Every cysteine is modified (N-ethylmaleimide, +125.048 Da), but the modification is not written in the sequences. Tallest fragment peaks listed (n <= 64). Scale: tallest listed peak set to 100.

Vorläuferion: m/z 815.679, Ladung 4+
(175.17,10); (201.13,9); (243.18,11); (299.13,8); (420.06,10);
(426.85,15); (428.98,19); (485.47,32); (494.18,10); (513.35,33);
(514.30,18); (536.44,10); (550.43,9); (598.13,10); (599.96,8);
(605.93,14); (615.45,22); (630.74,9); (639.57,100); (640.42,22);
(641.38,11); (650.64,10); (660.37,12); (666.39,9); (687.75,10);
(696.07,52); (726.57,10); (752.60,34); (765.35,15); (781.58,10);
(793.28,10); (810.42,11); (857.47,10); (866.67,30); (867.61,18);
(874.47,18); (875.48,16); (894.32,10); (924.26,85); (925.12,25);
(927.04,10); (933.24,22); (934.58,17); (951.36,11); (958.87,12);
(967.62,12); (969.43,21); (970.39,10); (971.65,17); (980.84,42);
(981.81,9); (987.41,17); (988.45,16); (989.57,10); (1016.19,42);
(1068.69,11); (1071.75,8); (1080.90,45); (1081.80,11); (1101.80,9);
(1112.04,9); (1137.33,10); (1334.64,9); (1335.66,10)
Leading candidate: unassigned

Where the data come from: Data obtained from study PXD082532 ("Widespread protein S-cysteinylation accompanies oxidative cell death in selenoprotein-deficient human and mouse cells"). Species listed for the study: Homo sapiens and Mus musculus. Experimental condition: extract: in-gel tryptic digest. Digestion of the proteins employed trypsin. How were the spectra acquired? On Orbitrap Fusion Lumos, using HCD. Expect fragment mass errors of up to 0.5 m/z.